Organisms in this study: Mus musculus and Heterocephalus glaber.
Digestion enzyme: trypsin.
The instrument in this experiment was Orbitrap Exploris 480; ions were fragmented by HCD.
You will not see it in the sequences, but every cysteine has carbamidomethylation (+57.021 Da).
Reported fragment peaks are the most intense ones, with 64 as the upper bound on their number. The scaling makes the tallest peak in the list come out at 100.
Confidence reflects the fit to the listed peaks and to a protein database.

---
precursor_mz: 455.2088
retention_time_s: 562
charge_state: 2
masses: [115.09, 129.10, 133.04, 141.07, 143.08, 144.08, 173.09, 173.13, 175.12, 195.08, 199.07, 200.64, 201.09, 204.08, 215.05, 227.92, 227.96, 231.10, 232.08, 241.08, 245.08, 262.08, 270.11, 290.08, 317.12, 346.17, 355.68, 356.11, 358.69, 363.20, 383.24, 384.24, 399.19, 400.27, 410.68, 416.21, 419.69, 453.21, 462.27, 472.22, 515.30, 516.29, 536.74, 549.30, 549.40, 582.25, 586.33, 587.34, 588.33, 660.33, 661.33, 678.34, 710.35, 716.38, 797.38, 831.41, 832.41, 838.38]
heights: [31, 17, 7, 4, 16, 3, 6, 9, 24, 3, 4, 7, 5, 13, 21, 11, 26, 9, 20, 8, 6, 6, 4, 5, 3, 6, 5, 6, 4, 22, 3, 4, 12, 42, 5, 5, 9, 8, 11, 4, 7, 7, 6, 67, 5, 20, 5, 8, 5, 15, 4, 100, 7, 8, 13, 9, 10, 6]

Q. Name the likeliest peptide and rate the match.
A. {"ACESVSTR": "99%"}

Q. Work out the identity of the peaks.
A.
678.34 → y6
549.30 → y5
175.12 → y1
363.20 → y3
232.08 → b2
660.33 → y6-H2O
204.08 → a2
462.27 → y4
419.69 → y7++
133.04 → imm C(cam)
346.17 → y3-NH3
262.08 → CE-CO internal
410.68 → y7-H2O++
290.08 → CE internal

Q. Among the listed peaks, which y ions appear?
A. y1, y3, y4, y5, y6 and y7.